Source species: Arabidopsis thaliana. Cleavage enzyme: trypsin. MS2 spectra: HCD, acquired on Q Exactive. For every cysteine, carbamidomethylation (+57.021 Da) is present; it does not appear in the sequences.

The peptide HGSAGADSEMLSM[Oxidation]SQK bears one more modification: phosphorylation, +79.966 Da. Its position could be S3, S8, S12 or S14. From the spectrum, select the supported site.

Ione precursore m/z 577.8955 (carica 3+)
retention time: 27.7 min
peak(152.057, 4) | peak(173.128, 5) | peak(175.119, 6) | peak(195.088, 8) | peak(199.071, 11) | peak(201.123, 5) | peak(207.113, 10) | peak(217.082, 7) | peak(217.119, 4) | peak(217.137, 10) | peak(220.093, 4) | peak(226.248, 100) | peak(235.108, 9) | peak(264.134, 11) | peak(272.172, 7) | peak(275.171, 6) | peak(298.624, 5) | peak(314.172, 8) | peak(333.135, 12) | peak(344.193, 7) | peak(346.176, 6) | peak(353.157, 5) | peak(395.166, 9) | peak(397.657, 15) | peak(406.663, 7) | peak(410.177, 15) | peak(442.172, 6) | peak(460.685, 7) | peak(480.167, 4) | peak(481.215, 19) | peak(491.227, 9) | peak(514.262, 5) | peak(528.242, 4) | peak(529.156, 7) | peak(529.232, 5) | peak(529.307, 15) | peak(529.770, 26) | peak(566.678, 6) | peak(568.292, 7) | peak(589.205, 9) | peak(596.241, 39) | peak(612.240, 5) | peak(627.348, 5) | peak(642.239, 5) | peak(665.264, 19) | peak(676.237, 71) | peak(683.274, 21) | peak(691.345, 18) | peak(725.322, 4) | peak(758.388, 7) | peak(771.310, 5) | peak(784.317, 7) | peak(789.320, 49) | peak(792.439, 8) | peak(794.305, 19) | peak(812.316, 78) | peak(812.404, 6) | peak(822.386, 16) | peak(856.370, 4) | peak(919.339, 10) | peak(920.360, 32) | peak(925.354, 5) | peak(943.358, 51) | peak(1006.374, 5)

S14 accounts for y(3) at 442.172 and y(4) at 589.205, which S12 cannot do. Compatible with y(5) at 676.237, b(9) at 812.316 and b(10) at 943.358: S14. Not compatible: S8. On the basis of y(5) at 676.237, b(9) at 812.316 and b(10) at 943.358, the site that fits is S14, not S3. The residue carrying it is S14: HGSAGADSEMLSM[Oxidation]S[Phospho]QK.

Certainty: 99%
Marked peaks: 812.32: b(9) | 676.24: y(5) | 943.36: b(10) | 789.32: y(6) | 596.24: b(7) | 920.36: y(7) | 683.27: b(8) | 794.31: b(9)-H2O | 481.22: b(6) | 665.26: b(8)-H2O | 691.35: y(6)-H3PO4 | 822.39: y(7)-H3PO4 | 410.18: b(5) | 397.66: b(9)-H2O^2+ | 333.14: b(8)-H2O^2+ | 199.07: SE-H2O internal | 491.23: y(4)-H3PO4 | 395.17: y(6)^2+ | 589.21: y(4) | 195.09: b(2) | 406.66: b(9)^2+ | 217.08: SE internal | 344.19: y(3)-H3PO4 | 460.69: y(7)^2+ | 784.32: a(9) | 442.17: y(3) | 346.18: y(6)-H3PO4^2+ | 275.17: y(2) | 201.12: LS internal | 353.16: b(4) | 298.62: b(7)^2+ | 771.31: y(6)-H2O | 612.24: y(5)-CH4SO | 925.35: b(10)-H2O | 173.13: LS-CO internal | 725.32: y(6)-CH4SO